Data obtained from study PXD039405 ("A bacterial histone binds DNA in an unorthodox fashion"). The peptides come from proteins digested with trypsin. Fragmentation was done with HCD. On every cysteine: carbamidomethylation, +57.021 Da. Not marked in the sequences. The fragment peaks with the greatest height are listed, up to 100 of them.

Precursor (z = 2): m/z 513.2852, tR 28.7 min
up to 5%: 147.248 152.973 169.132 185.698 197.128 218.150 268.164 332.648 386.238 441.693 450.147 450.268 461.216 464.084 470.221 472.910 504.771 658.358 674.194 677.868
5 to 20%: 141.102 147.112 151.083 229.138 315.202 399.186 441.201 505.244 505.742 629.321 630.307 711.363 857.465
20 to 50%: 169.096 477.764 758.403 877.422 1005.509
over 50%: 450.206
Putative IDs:
1) APVKDEAPAK | almost certain, 99%
Modifications: none
Formula: C45H76N12O15
Explained intensity: 39%
Protein match: Endonuclease/exonuclease/phosphatase domain-containing protein (Bd2360, Q6MKM8)
Taxon: Bdellovibrio bacteriovorus
Measured neutral mass: 1024.556 Da
Order taken from the database: D5-E6
Fragment ions: 147.112 = y1 | 218.150 = y2 | 315.202 = y3 | 386.238 = y4 | 630.307 = y6 | 758.403 = y7 | 857.465 = y8 | 477.764 = y9++ | 169.096 = b2 | 268.164 = b3 | 711.363 = b7 | 141.102 = a2 | 504.771 = parent-NH3++